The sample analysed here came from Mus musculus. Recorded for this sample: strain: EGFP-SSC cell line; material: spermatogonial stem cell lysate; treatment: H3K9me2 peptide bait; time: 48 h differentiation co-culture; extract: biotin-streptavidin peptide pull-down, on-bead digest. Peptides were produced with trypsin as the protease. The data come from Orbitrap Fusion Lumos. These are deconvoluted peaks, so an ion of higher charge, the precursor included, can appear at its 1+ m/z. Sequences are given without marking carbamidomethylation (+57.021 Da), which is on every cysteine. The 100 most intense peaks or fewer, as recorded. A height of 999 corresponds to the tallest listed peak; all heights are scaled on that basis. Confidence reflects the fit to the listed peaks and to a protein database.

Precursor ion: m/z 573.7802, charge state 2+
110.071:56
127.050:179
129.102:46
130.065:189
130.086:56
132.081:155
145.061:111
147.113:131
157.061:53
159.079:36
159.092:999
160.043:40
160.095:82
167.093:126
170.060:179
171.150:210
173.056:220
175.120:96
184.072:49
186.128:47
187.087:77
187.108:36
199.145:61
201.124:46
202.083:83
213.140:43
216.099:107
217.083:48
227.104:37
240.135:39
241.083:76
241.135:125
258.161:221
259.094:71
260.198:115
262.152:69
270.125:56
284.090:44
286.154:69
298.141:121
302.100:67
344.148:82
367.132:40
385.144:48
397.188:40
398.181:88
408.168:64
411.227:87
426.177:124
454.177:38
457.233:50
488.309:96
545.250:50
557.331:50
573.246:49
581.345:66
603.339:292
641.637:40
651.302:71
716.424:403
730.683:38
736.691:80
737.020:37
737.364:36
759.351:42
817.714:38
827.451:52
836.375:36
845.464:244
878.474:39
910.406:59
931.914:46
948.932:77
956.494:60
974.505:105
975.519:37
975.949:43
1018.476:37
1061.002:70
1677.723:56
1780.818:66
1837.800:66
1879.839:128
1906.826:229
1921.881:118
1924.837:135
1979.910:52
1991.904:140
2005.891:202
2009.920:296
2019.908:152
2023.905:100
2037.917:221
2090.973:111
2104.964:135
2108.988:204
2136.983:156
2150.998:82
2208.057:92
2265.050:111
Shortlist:
  GDEELDS[Formyl]LIK	0.90
Mods: formylation on S7
Molecular formula: C48H79N11O21
Error: +0.6 ppm
Backbone bonds with an ion: 7 of 9
Precursor neutral mass: 1145.546 Da
Residues whose order the peaks leave open: G1-D2, S7-L8
Ion assignments:
716.424,y6
603.339,y5
845.464,y7
173.056,b2
147.113,y1
260.198,y2
145.061,a2
974.505,y8
488.309,y4
302.100,b3
956.494,y8-H2O
130.086,y1-NH3
827.451,y7-H2O
129.102,y1-H2O
284.090,b3-H2O